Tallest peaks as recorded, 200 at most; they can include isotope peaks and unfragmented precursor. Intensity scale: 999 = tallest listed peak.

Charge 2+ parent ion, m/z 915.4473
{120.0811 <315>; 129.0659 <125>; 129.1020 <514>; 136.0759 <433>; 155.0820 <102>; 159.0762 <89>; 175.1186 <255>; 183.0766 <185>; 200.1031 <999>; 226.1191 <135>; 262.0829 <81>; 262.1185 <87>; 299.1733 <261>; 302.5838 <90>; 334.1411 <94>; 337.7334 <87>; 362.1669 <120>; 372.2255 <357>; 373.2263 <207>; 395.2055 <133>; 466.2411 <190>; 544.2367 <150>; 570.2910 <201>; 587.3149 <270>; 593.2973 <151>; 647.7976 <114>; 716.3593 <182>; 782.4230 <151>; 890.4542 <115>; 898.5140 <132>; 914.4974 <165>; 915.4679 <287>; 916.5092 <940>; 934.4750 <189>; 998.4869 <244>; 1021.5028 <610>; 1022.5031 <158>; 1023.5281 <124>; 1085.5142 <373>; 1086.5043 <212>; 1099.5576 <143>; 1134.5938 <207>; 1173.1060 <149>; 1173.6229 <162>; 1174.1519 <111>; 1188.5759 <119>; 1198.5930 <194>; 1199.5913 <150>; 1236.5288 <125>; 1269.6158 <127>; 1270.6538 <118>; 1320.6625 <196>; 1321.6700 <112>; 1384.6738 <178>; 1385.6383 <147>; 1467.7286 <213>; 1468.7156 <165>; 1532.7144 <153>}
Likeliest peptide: AQVFDALSSM[Oxidation]ANIAGYR, near certain
PTMs: oxidation on M10
Chemical formula: C79H124N22O26S
Intensity explained: 42%
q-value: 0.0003
Order not shown by the fragments: A1-Q2, S9-I13, G15-Y16
Peak annotations: 120.0811 immonium F; 136.0759 immonium Y; 175.1186 y1+; 183.0766 b2-NH3+; 200.1031 b2+; 299.1733 b3+; 334.1411 FDA internal; 395.2055 y3+; 466.2411 y4+; 544.2367 b5-NH3+; 934.4750 y9-CH4SO+; 998.4869 y9+; 1085.5142 y10+; 1134.5938 y11-CH4SO+; 1198.5930 y11+; 1199.5913 y11+ isotope; 1269.6158 y12+; 1320.6625 y13-CH4SO+; 1321.6700 y13-CH4SO+ isotope; 1384.6738 y13+; 1467.7286 y14-CH4SO+

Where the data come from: Peptides were produced with trypsin as the protease. The peptides were measured on Q Exactive HF.